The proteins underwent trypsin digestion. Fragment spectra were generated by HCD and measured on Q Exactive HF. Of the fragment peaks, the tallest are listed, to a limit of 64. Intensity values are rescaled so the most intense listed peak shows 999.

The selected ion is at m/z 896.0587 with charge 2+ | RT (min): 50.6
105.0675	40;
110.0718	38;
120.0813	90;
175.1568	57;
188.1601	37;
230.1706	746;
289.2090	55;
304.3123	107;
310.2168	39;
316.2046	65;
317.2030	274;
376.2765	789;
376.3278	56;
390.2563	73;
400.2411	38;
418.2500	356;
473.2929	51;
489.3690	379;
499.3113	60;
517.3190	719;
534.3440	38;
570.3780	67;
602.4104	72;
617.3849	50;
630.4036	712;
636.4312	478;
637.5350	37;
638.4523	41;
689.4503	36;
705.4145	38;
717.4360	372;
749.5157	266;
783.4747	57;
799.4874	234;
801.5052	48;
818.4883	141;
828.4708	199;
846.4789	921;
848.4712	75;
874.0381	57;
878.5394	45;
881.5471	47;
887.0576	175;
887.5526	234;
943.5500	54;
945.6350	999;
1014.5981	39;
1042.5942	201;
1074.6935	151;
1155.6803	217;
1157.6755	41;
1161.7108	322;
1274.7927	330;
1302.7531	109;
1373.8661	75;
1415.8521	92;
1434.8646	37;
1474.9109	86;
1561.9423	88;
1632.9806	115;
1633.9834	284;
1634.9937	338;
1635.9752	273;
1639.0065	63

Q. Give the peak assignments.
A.
376.2765	y1 +K(+229.16)
636.4312	y3 +FL
749.5157	y4 +L
945.6350	y6 +PV
1161.7108	y8 +SE
1274.7927	y9 +L
1373.8661	y10 +V
1474.9109	y11 +T
317.2030	b1 +(+229.16)-S
418.2500	b2 +T
517.3190	b3 +V
630.4036	b4 +L
717.4360	b5 +S
846.4789	b6 +E
1042.5942	b8 +PV
1155.6803	b9 +L
1302.7531	b10 +F
400.2411	b2-18
499.3113	b3-18
828.4708	b6-18
289.2090	a1
390.2563	a2
602.4104	a4
818.4883	a6
887.0576	precursor-18^2
120.0813	imm F
230.1706	intact tag
887.5526	precursor-18^2 iso1

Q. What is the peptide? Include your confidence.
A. (+229.16)-STVLSEPVLFLK(+229.16)
Confidence: 99%

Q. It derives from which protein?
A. Oxaloacetate tautomerase FAHD1, mitochondrial (Fahd1, Q6AYQ8), residues 33 to 44.

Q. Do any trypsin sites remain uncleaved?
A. Missed sites: 0.